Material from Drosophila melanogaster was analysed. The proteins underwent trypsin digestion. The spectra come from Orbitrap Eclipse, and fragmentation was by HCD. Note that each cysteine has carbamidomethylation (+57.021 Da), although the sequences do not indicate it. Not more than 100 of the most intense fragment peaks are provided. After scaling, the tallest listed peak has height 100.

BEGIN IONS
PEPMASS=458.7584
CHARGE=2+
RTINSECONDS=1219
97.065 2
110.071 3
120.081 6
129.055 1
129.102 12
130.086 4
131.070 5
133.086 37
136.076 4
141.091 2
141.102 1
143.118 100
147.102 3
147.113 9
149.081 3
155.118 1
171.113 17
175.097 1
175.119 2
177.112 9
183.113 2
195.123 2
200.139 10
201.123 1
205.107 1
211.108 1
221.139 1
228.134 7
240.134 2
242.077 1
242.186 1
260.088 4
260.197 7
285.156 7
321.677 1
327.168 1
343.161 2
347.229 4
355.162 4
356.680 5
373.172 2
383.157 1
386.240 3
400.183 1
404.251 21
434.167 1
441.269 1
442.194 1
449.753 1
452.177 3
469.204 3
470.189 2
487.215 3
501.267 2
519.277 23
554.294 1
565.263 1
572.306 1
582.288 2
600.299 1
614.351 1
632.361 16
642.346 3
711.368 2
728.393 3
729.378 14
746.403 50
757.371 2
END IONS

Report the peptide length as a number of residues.
It has 9 residues.

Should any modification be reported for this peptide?
No, none to report.

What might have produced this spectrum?
GINLDGSLK, almost certain, 99%

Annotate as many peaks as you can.
147.113: y1
260.197: y2
347.229: y3
404.251: y4
519.277: y5
632.361: y6
746.403: y7
171.113: b2
285.156: b3
129.102: y1-H2O
130.086: y1-NH3
242.186: y2-H2O
386.240: y4-H2O
501.267: y5-H2O
614.351: y6-H2O
728.393: y7-H2O
729.378: y7-NH3
143.118: a2
449.753: prec-H2O 2+
183.113: internal SL-H2O
200.139: internal IN-CO
201.123: internal SL
228.134: internal IN
242.077: internal DGS-H2O
260.088: internal DGS
343.161: internal NLD
373.172: internal LDGS
400.183: internal NLDG

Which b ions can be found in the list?
b2 and b3.

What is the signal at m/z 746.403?
Identity of m/z 746.403: y7 - the last 7 residues (NLDGSLK), charge 1+.

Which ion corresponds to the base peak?
Assignment for m/z 143.118: a2, i.e. the first 2 residues (GI), charge 1+, minus CO.

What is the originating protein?
Tubulin alpha-4 chain (alphaTub67C, P06606), residues 29 to 37.